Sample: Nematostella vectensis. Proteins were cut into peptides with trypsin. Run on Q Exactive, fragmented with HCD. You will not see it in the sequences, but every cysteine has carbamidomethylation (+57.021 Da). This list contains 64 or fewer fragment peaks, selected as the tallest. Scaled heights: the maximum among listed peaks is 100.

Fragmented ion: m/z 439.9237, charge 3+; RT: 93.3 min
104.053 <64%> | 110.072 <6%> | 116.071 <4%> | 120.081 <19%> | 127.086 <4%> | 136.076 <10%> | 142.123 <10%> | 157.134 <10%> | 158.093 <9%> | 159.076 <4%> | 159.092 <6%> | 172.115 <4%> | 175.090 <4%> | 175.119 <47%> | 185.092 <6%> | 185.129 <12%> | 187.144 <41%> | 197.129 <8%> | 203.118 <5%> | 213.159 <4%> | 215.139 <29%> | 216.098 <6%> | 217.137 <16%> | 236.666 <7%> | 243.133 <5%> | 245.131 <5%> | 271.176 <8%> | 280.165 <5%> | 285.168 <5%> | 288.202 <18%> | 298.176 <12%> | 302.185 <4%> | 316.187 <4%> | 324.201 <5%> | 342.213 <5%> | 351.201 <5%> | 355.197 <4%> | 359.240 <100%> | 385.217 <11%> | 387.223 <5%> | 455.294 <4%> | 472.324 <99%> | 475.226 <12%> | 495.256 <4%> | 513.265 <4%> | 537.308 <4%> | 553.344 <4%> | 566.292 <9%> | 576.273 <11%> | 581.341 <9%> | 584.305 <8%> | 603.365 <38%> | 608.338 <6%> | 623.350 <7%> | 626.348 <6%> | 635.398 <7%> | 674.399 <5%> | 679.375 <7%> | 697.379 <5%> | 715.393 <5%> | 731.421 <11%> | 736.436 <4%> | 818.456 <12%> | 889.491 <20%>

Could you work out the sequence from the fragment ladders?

For the precursor at m/z 439.9237 in charge state 3+, the neutral mass is 1316.749 Da.

y-ion ladder, read starting at the C-terminus, from H2O plus a proton (19.018):
y1 175.119: +156.101 = R
y2 288.202: +113.083 = L/I
y3 359.240: +71.038 = A
y4 472.324: +113.084 = L/I
y5 603.365: +131.041 = M
y6 674.399: +71.034 = A
y7 731.421: +57.022 = G
y8 818.456: +87.035 = S
y9 889.491: +71.035 = A
The whole peptide (MH+) lies 428.27 above the last y ion, matching residues left unassigned

b ions, from the N-terminus, starting at a proton (1.007):
b2 215.139: +214.132 = a mass that would fit L/I + T
b3 316.187: +101.048 = T
b? 715.393: +399.206 = residues left unassigned

b 316.187 plus y 889.491 differs from the neutral mass plus two protons by 113.09 = L/I

Putting the steps together: {214.132}TLASGAMLALR. This is not a full sequence. L = Leu or Ile.

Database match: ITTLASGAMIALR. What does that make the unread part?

IT weighs 214.132, for the gap of 214.132.
Its calculated mass is 1316.749 Da, and the precursor gives 1316.749.

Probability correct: 99%
Fragment ions: [(104.053, "M immonium"), (157.134, "internal LA-CO"), (158.093, "y1-NH3"), (159.076, "internal AS"), (175.119, "y1"), (185.129, "internal LA"), (187.144, "a2"), (197.129, "b2-H2O"), (215.139, "b2"), (216.098, "internal ASG"), (217.137, "internal MI-CO"), (236.666, "y4^2"), (245.131, "internal MI"), (271.176, "y2-NH3"), (288.202, "y2"), (298.176, "b3-H2O"), (302.185, "y5^2"), (316.187, "b3"), (342.213, "y3-NH3"), (359.240, "y3"), (387.223, "internal TTLA"), (455.294, "y4-NH3"), (472.324, "y4"), (603.365, "y5"), (626.348, "b7-H2O"), (674.399, "y6"), (715.393, "b8"), (731.421, "y7"), (818.456, "y8"), (889.491, "y9")]